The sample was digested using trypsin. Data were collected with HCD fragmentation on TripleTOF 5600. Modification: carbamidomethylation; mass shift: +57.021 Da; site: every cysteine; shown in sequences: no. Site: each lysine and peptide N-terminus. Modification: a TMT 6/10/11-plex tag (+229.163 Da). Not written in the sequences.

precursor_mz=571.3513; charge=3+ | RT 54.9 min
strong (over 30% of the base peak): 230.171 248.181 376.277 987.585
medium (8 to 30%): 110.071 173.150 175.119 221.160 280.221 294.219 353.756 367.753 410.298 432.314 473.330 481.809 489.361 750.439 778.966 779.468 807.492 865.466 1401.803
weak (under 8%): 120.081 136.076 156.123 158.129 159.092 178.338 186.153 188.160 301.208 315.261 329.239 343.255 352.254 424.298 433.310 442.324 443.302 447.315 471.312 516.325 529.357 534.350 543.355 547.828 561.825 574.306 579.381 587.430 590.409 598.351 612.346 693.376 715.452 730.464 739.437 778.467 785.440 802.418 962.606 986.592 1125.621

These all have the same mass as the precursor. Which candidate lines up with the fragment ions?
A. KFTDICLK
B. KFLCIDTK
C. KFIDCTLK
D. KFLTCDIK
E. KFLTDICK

Candidate C, KFIDCTLK. Matched b and y ions per candidate: 7 for A, 7 for B, 14 for C, 9 for D and 7 for E.

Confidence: 99%
What each peak is: immonium F 120.08, cleaved tag 230.17, b1²⁺ 294.22, b2²⁺ 367.75, y1 376.28, b3²⁺ 424.30, b4²⁺ 481.81, y2 489.36, b5²⁺ 561.83, b1 587.43, y3 590.41, b6²⁺ 612.35, y4 750.44, y5 865.47, b4 962.61, y7 1125.62